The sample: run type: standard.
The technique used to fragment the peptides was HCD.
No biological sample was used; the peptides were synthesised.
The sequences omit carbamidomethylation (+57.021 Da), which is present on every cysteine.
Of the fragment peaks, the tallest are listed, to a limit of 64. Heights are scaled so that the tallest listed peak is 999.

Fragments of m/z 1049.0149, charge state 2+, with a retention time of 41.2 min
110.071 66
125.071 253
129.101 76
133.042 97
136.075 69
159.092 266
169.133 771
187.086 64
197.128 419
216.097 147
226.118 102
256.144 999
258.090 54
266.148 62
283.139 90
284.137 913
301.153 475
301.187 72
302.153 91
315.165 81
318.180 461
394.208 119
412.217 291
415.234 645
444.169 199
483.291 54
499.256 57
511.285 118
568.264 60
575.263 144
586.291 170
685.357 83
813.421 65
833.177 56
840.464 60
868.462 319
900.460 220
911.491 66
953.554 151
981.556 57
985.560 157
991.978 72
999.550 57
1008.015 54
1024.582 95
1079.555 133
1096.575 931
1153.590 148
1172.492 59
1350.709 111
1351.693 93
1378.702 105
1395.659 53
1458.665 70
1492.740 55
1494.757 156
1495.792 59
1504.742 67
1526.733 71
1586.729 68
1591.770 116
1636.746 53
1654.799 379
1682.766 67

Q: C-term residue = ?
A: That is leucine or isoleucine (L/I).

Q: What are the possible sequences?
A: PVSQVSNRIDGPQGSCPWL
P(correct): 99%

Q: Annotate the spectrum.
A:
  133.042 C(cam) immonium
  159.092 W immonium
  169.133 a(2)
  197.128 b(2)
  216.097 internal SQ
  226.118 internal PQ
  256.144 internal PW-CO
  258.090 internal CP
  266.148 b(3)-H2O
  283.139 internal GPQ
  284.137 internal PW
  315.165 internal VSQ
  318.180 y(2)
  394.208 b(4)-H2O
  412.217 b(4)
  415.234 y(3)
  444.169 internal CPW
  483.291 a(5)
  511.285 b(5)
  575.263 y(4)
  840.464 a(8)
  868.462 b(8)
  953.554 a(9)
  981.556 b(9)
  991.978 y(18)-NH3^2
  1079.555 b(10)-NH3
  1096.575 b(10)
  1153.590 b(11)
  1350.709 a(13)
  1378.702 b(13)
  1504.742 b(15)-H2O
  1586.729 y(14)
  1654.799 a(16)
  1682.766 b(16)

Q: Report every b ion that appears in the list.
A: b2, b4, b5, b8, b9, b10, b11, b13 and b16.

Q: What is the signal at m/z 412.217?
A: That peak, m/z 412.217, is b(4): the first 4 residues (PVSQ), charge 1+.